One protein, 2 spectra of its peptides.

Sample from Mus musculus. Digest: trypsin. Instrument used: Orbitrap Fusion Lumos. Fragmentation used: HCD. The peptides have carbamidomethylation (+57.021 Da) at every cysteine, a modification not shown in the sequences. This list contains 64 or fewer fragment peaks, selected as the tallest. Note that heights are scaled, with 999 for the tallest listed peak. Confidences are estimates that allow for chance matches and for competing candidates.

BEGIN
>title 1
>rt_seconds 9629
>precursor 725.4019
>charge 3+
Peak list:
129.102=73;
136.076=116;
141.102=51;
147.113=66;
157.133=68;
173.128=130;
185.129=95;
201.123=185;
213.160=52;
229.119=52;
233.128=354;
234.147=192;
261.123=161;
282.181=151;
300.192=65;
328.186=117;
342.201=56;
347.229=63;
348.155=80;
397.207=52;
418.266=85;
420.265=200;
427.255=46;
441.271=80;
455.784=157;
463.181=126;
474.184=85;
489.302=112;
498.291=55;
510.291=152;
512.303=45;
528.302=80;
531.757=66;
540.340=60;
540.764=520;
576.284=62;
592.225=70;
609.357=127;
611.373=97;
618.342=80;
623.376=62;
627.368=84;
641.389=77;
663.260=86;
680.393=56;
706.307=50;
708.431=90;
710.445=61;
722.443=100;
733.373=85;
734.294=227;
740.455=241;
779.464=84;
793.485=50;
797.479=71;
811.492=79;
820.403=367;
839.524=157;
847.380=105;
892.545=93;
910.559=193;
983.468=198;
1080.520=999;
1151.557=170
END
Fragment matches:
  147.113 y1 +K
  234.147 y2 +S
  347.229 y3 +I
  418.266 y4 +A
  489.302 y5 +A
  618.342 y6 +E
  733.373 y7 +D
  820.403 y8 +S
  983.468 y9 +Y
  1080.520 y10 +P
  540.764 y10 2+
  1151.557 y11 +A
  576.284 y11 2+
  201.123 b2 +LS
  300.192 b3 +V
  528.302 b5 +LD
  641.389 b6 +L
  740.455 b7 +V
  839.524 b8 +V
  910.559 b9 +A
  129.102 y1-H2O
  531.757 y10-H2O 2+
  282.181 b3-H2O
  510.291 b5-H2O
  623.376 b6-H2O
  722.443 b7-H2O
  892.545 b9-H2O
  173.128 a2
  157.133 internal-AL-CO
  185.129 internal-AL
  213.160 internal-VL
  229.119 internal-LD
  233.128 internal-PY-CO
  261.123 internal-PY
  328.186 internal-VLD
  342.201 internal-LDL
  348.155 internal-PYS
  427.255 internal-DLVV
  441.271 internal-VLDL
  463.181 internal-PYSD
  592.225 internal-PYSDE
  663.260 internal-PYSDEA
  136.076 imm. Y
Sequences that fit:
1) LSVLDLVVALAPYSDEAAISK (0.99)

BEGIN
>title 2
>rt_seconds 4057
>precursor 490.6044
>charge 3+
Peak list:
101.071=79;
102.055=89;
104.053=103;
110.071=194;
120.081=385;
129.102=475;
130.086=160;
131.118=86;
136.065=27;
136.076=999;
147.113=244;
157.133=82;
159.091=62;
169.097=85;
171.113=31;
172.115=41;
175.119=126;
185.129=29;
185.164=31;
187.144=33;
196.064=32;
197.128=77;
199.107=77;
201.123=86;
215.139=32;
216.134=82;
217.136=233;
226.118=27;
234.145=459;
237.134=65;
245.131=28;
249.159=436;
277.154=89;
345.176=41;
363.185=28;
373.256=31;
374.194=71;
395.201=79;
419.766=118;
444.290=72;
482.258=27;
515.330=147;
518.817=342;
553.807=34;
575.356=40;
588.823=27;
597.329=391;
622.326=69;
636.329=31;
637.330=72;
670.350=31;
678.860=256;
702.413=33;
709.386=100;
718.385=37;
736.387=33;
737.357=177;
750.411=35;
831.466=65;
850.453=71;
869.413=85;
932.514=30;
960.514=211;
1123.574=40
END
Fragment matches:
  147.113 y1 +K
  234.145 y2 +S
  363.185 y3 +E
  736.387 y6 +PYL
  553.807 y9 2+ +TIR
  597.329 y10 2+ +S
  678.860 y11 2+ +Y
  277.154 b2 +LY
  831.466 b7
  129.102 y1-H2O
  130.086 y1-NH3
  216.134 y2-H2O
  345.176 y3-H2O
  670.350 y11-NH3 2+
  249.159 a2
  187.144 internal-TI-CO
  197.128 internal-TI-H2O
  215.139 internal-TI
  102.055 imm. E
  136.076 imm. Y
Sequences that fit:
1) LYSTIRPYLESK (0.99)

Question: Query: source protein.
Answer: RRP12-like protein (Rrp12, Q6P5B0).

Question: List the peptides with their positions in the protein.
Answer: LSVLDLVVALAPYSDEAAISK (752-772), LYSTIRPYLESK (773-784).

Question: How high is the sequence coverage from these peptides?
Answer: 3% of the sequence (33 out of 1295 residues).